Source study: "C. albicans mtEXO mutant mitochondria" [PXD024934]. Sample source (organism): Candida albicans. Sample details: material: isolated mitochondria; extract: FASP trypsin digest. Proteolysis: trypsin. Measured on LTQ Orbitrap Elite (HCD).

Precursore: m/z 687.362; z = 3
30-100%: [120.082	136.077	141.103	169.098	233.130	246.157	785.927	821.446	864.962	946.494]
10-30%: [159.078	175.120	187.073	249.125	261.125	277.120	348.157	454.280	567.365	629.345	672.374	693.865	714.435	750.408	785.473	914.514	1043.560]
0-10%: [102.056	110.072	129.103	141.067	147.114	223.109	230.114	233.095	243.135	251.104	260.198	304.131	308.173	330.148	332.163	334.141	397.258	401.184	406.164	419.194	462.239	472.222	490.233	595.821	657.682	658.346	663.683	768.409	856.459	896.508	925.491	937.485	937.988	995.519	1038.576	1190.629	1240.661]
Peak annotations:
175.120: y1
246.157: y2
672.374: y6
629.345: y11^2
693.865: y12^2
750.408: y13^2
785.927: y14^2
821.446: y15^2
864.962: y16^2
946.494: y17^2
663.683: y18^3
169.098: b2
332.163: b3
419.194: b4
490.233: b5
925.491: y8-NH3
1038.576: y9-NH3
1240.661: y11-NH3
937.485: y17-H2O^2
937.988: y17-NH3^2
401.184: b4-H2O
472.222: b5-H2O
141.103: a2
462.239: a5
141.067: int. SA-H2O
159.078: int. SA
223.109: int. YS-CO
230.114: int. SAA
233.095: int. YS-H2O
233.130: int. PY-CO
243.135: int. LE
251.104: int. YS
261.125: int. PY
330.148: int. PYS-H2O
348.157: int. PYS
454.280: int. RPSL
102.056: Imm-E
136.077: Imm-Y
Leading candidate: APYSAALEAMLNRPSLEAR (very high)
Chemical formula: C89H146N26O28S; Theoretical neutral mass: 2059.0521 Da; Share of listed intensity explained: 71%; Backbone bonds with an ion: 11 of 18; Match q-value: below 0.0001; From protein: Acyl-coenzyme A oxidase (POX1-3, Q5AJD9); Measured neutral mass: 2059.064 Da; Order taken from the database: A9-R13, P14-E17